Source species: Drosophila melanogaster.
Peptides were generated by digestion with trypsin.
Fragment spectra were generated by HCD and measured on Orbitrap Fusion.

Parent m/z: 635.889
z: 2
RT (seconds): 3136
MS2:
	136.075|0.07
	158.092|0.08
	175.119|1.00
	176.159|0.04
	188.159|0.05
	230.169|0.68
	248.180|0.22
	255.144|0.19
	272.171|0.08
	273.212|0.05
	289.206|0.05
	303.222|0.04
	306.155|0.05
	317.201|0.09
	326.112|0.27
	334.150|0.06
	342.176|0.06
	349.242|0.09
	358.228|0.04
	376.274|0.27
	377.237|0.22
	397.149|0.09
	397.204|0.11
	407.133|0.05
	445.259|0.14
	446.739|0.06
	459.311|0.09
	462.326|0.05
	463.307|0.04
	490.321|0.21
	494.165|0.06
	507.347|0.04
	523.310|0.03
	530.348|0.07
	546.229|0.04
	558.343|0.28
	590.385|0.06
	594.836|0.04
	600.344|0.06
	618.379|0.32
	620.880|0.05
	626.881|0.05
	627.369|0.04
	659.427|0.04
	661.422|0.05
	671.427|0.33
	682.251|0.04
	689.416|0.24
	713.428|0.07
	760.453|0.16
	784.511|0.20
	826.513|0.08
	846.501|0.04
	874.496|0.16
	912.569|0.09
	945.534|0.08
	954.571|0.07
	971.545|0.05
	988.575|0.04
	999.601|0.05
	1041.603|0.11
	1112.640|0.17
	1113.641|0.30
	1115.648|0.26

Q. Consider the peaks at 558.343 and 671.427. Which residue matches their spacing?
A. Between the peaks lies a gap of 113.084, matching leucine or isoleucine (L/I), for which the residue mass is 113.084.

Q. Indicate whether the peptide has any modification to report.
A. Yes, specifically a TMT 6/10/11-plex tag on the N-terminus.

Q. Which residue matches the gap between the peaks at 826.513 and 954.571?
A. The gap equals 128.058 and corresponds to glutamine (Q), which has a residue mass of 128.059.

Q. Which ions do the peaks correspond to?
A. y1-NH3 158.092, y1 175.119, cleaved tag 230.169, y2-NH3 255.144, y2 272.171, a1 289.206, b1 317.201, y3-NH3 342.176, b2 445.259, a3 530.348, b3 558.343, y5 600.344, p-H2O++ 626.881, p-NH3++ 627.369, b4 671.427, y6 713.428, b5 784.511, y7 826.513, b6 912.569, y8 954.571, b7 999.601

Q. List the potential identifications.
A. [+229.1629]-SQLLLQSPR
P(correct): 0.99

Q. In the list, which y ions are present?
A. y1, y2, y5, y6, y7 and y8.

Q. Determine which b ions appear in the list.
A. b1, b2, b3, b4, b5, b6 and b7.

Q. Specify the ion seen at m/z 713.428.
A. m/z 713.428 = y6; the last 6 residues (LLQSPR), charge 1+.